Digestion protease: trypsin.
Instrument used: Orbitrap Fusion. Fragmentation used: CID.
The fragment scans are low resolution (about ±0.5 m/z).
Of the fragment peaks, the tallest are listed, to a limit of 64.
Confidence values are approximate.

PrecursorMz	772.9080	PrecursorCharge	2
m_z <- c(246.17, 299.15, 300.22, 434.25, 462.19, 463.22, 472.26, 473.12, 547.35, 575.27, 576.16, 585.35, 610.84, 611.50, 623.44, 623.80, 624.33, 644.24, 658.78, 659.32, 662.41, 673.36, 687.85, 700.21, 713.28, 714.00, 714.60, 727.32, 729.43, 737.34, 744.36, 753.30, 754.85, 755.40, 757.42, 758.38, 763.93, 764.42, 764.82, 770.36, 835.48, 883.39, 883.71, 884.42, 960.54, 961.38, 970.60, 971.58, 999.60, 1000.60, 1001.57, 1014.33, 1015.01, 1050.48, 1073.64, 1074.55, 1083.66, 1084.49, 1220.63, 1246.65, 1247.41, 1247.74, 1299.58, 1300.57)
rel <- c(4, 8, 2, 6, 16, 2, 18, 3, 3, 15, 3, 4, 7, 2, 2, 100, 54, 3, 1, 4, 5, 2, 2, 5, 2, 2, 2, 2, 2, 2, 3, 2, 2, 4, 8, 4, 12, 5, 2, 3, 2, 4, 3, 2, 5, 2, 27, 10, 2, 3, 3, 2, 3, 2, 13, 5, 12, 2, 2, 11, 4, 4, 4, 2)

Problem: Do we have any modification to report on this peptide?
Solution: Yes, the peptide is modified: cyclisation to pyroglutamate on the N-terminus.

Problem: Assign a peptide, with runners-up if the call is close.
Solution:
1) [-17.0265]-QAAAHLSLGQLPEAR (99%)

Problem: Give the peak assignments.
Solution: 970.60 is y_9+, 472.26 is y_4+, 462.19 is b_5+, 575.27 is b_6+, 1073.64 is b_11+, 763.93 is parent-H2O++, 1083.66 is y_10+, 971.58 is y_9+ M+1, 757.42 is b_8-H2O+, 610.84 is y_11++, 434.25 is a_5+, 1074.55 is b_11+ M+1, 662.41 is b_7+, 960.54 is b_10+, 246.17 is y_2+, 585.35 is y_5+, 1299.58 is b_13+, 547.35 is a_6+, 473.12 is y_4+ M+1, 576.16 is b_6+ M+1, 644.24 is b_7-H2O+, 770.36 is y_7+, 961.38 is b_10+ M+1, 1300.57 is b_13+ M+1, 1084.49 is y_10+ M+1, 463.22 is b_5+ M+1